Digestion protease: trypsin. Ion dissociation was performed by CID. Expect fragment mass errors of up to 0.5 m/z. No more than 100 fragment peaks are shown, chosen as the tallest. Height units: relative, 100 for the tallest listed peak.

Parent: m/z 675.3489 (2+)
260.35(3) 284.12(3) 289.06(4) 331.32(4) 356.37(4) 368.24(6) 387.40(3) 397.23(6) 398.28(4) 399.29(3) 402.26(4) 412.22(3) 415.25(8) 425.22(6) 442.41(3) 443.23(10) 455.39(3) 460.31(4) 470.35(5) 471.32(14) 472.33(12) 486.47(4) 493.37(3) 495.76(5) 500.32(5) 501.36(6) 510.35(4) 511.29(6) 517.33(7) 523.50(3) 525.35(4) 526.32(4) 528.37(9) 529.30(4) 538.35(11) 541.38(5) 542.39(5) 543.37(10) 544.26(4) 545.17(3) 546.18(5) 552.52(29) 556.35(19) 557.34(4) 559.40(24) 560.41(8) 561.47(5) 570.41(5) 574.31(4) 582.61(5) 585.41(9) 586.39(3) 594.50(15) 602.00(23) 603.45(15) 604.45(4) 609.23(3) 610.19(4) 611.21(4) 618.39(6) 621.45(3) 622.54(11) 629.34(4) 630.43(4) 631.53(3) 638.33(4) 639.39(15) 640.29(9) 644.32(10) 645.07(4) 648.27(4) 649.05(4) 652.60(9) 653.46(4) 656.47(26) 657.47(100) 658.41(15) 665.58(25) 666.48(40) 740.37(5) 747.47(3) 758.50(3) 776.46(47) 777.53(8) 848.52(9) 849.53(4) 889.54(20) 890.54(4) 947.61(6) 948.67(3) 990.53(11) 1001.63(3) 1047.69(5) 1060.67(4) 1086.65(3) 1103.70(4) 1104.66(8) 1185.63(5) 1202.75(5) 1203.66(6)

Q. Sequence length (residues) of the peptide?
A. The peptide is 15 residues long.

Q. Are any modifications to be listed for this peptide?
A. No modification to report.

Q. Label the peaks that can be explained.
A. y2 at 260.35, y3 at 331.32, y4 at 460.31, y5 at 517.33, y6 at 618.39, y8 at 776.46, y9 at 889.54, y10 at 990.53, y11 at 1047.69, y12 at 1104.66, y13++ at 603.45, b7 at 574.31, b14 at 1203.66, y5-NH3 at 500.32, y8-H2O at 758.50, y12-H2O at 1086.65, y13-H2O++ at 594.50, b6-H2O at 443.23, b7-H2O at 556.35, b14-H2O at 1185.63, b8-H2O or y7-H2O at 657.47, precursor-H2O++ at 666.48, b7-H2O isotope at 557.34, y8 isotope at 777.53

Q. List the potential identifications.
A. SGTGGTITGTGEALK, probability 0.99

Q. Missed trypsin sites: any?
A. The peptide contains none.

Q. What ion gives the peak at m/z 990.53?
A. For m/z 990.53, the assignment is y10: the last 10 residues (TITGTGEALK), charge 1+.